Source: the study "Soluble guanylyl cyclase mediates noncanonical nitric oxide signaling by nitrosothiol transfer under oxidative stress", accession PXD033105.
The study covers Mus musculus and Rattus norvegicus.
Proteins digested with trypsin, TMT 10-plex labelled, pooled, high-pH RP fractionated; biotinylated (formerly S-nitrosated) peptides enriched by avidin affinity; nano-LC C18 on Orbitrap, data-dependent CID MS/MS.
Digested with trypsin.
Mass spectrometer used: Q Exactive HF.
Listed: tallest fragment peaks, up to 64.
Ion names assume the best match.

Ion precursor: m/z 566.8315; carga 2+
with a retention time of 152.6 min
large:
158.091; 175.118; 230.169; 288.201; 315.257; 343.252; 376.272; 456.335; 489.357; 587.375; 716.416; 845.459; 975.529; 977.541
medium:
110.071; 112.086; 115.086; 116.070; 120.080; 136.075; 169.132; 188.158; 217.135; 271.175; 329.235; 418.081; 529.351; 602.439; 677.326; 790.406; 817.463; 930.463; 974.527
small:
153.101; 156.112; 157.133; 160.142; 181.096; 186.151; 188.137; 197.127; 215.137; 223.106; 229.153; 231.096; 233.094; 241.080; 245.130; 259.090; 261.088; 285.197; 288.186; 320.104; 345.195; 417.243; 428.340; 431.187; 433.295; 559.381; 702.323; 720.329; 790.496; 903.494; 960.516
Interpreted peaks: 112.086 [immonium R-NH3], 158.091 [y1-NH3], 175.118 [y1], 217.135 [internal-LM-CO], 230.169 [intact tag], 231.096 [internal-EE-CO], 233.094 [internal-ME-CO], 241.080 [internal-EE-H2O], 245.130 [internal-LM], 259.090 [internal-EE], 261.088 [internal-ME], 271.175 [y2-NH3], 288.201 [y2], 315.257 [a1], 343.252 [b1], 417.243 [y3], 428.340 [a2], 456.335 [b2], 559.381 [a3], 587.375 [b3], 677.326 [y5], 716.416 [b4], 790.406 [y6], 817.463 [a5], 845.459 [b5]
Ranking:
* [TMT6plex]-ILMEEIR - 65%
* [TMT6plex]-LLMEELR - 30%
The I/L forms fit the peaks equally well.
Neutral mass: 1131.648 Da